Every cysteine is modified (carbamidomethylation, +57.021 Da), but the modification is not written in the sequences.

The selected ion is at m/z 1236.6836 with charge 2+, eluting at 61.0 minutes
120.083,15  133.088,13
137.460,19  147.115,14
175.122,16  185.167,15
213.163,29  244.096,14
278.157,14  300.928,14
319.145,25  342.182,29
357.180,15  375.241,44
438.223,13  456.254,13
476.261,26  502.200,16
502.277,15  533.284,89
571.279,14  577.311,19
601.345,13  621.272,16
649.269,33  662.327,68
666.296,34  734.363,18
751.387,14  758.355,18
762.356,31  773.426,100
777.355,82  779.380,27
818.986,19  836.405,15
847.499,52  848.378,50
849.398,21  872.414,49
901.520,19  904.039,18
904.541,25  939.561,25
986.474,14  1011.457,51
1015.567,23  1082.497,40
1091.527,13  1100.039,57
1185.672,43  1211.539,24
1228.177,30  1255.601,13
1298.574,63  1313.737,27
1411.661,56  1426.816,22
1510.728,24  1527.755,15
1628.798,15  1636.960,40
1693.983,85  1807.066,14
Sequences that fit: {"FGNFEAIGPILQGLNKPVSDLSR": 0.99}
Modifications: none
Intensity explained: 42%
Cleavages seen: 13 of 22
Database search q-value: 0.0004
Interpreted peaks: 773.426 (y7); 1693.983 (y16); 847.499 (y16²⁺); 375.241 (y3); 1185.672 (y11); 1636.960 (y15); 666.296 (b6); 649.269 (b6-NH3); 762.356 (b7-NH3); 1228.177 (precursor-NH3²⁺); 779.380 (b7); 1313.737 (y12); 319.145 (b3); 904.541 (y17²⁺ isotope); 939.561 (y18²⁺); 1015.567 (y9); 1426.816 (y13); 818.986 (y15²⁺); 901.520 (y8); 904.039 (y17²⁺); 175.122 (y1); 120.083 (imm. F); 836.405 (b8); 751.387 (a7); 1807.066 (y17)
Probably mixed in: VLMSAVANAEHNYDLDVENLVISEAYANEGPTMK [z=3] - 147.115 (y1); 213.163 (b2); 278.157 (y2); 476.261 (y4); 502.277 (b5); 533.284 (y5); 601.345 (b6); 662.327 (y6); 1628.798 (b15)

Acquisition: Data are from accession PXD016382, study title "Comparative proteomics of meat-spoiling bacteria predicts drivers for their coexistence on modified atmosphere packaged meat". Experimental condition: material: bacterial cells; medium: meat simulation medium; time: exponential growth phase. Digestion was done with trypsin. Spectra from Q Exactive HF-X, fragmentation method HCD.